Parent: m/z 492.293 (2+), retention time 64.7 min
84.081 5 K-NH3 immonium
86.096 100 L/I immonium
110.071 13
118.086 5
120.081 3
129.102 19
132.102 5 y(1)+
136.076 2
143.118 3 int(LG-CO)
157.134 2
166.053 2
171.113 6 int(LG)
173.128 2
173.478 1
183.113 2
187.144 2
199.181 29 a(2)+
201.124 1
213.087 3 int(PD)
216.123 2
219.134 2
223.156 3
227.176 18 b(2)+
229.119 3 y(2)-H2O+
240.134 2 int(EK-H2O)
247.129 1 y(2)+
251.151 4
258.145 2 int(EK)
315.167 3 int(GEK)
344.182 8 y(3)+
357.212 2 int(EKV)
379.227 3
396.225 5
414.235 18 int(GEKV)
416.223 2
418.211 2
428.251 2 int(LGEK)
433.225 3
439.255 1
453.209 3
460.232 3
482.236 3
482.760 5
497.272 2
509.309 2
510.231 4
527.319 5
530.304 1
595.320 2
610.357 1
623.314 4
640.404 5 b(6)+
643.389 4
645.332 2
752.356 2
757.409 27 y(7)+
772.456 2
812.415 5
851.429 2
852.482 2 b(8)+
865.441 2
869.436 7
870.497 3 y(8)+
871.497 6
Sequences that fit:
  ILGEKVPDL, probability 0.70
  LDLKGLPDL, probability 0.25
More than one sequence is compatible with the scan.
Neutral mass: 982.571 Da

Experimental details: Sampled organism(s): Homo sapiens. The peptides went into the measurement without being digested by a protease. Tandem mass spectra were obtained on Orbitrap Fusion by means of HCD fragmentation.